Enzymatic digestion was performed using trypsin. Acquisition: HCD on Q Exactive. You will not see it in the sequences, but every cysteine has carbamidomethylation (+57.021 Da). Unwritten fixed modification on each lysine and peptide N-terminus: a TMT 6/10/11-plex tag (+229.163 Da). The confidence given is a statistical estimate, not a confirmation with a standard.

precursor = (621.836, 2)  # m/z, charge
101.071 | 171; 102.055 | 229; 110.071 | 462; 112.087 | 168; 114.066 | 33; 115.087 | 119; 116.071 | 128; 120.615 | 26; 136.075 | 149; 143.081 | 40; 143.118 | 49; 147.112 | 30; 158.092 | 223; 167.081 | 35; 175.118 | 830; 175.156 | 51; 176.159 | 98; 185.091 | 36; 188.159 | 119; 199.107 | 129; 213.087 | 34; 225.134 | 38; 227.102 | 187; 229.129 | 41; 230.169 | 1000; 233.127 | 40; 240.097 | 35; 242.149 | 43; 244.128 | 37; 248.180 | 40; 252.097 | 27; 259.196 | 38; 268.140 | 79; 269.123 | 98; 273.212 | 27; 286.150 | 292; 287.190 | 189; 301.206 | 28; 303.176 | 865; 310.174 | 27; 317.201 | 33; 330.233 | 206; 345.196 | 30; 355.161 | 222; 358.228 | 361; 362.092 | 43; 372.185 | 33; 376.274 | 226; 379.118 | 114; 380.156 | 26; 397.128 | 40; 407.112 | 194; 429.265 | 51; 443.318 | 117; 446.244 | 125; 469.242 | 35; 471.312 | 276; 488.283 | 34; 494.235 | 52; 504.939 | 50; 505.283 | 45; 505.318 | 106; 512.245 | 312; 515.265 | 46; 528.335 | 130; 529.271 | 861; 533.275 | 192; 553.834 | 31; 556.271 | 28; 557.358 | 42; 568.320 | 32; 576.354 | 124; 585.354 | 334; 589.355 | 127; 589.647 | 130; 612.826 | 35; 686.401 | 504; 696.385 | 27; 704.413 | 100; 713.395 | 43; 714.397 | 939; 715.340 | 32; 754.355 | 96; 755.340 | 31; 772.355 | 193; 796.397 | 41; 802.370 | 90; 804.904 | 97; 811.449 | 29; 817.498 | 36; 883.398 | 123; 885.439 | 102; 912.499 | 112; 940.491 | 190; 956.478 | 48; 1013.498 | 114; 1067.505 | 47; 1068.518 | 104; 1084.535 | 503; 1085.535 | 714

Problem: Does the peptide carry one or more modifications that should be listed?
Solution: None to report.

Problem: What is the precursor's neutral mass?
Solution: Subtract 1.00728 from the m/z and multiply the result by 2: 1241.657 Da.

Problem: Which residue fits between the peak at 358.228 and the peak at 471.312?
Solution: Observed difference: 113.084. Matching residue: leucine or isoleucine (L/I). Residue mass: 113.084.

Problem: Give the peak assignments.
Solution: y1 (175.118), y2 (303.176), y4 (529.271), y6 (715.340), y7 (772.355), y8 (885.439), y9 (956.478), b1 (287.190), b2 (358.228), b3 (471.312), b4 (528.335), b5 (585.354), b6 (714.397), b7 (811.449), b8 (940.491), y1-NH3 (158.092), y2-NH3 (286.150), y4-NH3 (512.245), b6-H2O (696.385), a1 (259.196), a2 (330.233), a3 (443.318), a5 (557.358), a6 (686.401), a8 (912.499), parent-H2O++ (612.826), internal EP-CO (199.107), internal EP (227.102), internal ALG (242.149), internal PEQ (355.161), imm(Q) (101.071), imm(E) (102.055), imm(R-NH3) (112.087), whole tag (230.169)

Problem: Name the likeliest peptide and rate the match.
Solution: GALGGEPEQR, probability 99%

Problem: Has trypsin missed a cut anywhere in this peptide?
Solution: None were missed.

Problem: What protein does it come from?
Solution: Ankyrin repeat domain-containing protein SOWAHC (SOWAHC, Q53LP3), residues 40 to 49.

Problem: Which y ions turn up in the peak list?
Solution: y1, y2, y4, y6, y7, y8 and y9.

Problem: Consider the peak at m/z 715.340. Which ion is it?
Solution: At m/z 715.340 the ion is y6, which denotes the last 6 residues (GEPEQR), charge 1+.